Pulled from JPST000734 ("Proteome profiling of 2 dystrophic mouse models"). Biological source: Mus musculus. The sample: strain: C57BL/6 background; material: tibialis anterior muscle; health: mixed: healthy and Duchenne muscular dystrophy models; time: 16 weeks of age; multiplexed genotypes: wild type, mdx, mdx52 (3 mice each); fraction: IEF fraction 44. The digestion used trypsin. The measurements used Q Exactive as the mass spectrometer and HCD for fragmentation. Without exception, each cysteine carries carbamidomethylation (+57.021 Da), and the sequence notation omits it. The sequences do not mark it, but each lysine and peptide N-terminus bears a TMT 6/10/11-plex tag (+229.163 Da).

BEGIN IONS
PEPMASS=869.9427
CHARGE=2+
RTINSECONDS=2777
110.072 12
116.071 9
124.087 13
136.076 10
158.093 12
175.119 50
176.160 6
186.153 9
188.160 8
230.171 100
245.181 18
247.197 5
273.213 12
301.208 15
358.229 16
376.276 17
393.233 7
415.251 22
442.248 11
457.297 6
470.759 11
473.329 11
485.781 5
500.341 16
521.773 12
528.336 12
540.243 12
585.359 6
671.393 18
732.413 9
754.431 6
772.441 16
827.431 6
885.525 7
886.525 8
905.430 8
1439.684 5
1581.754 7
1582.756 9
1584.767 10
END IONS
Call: AGGIE(+14.02)TIANEYSDR
Probability correct: 0.90
Chemical formula: C71[13C]4H120N19[15N]O27 | Calculated monoisotopic mass: 1737.8736 Da | Error: -1.6 ppm | Explained intensity: 58% | Source protein: Heat shock 70 kDa protein 4 (Hspa4, Q61316)
What each peak is: 175.119 [y1], 540.243 [y4], 301.208 [b1], 358.229 [b2], 415.251 [b3], 528.336 [b4], 671.393 [b5], 772.441 [b6], 885.525 [b7], 158.093 [y1-NH3], 754.431 [b6-H2O], 273.213 [a1], 500.341 [a4], 136.076 [immonium Y], 230.171 [cleaved tag]